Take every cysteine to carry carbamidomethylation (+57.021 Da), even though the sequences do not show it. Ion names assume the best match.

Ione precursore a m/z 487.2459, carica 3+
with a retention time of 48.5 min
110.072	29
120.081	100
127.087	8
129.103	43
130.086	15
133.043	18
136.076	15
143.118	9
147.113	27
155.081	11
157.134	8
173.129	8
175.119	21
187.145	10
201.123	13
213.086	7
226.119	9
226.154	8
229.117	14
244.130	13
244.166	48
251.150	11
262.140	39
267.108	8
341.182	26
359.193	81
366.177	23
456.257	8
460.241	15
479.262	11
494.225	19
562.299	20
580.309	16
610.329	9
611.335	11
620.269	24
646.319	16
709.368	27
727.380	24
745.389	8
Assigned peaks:
m/z 147.11: y1 +K
m/z 262.14: y2 +N(deam)
m/z 359.19: y3 +P
m/z 460.24: y4 +T
m/z 620.27: y5 +C
m/z 229.12: b2 +VE
m/z 366.18: b3 +H
m/z 479.26: b4 +L
m/z 580.31: b5 +T
m/z 727.38: b6 +F
m/z 129.10: y1-H2O
m/z 130.09: y1-NH3
m/z 244.13: y2-H2O
m/z 341.18: y3-H2O
m/z 562.30: b5-H2O
m/z 709.37: b6-H2O
m/z 201.12: a2
m/z 213.09: int. PN(deam)
m/z 251.15: int. HL
m/z 267.11: int. EH
m/z 110.07: immonium H
m/z 120.08: immonium F
m/z 133.04: immonium C(cam)
Top hit: VEHLTFICTPN(deam)K
Assignment confidence: 0.98
Mods: deamidation on N11
Elemental formula: C65H102N16O20S
Precursor mass error: -1.3 ppm
Backbone bonds with an ion: 10 of 11
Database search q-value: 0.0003
Source protein: Phosphoenolpyruvate carboxykinase [GTP] (pckG, Q1DCV2)
Measured neutral mass: 1458.716 Da
Order not shown by the fragments: V1-E2

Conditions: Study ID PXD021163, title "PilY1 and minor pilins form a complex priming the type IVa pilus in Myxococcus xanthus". The sample was prepared from Myxococcus xanthus DK 1622. Experimental condition: strain: DK1622 derivative. Proteins were subjected to digestion with trypsin. The spectra were recorded on Q Exactive.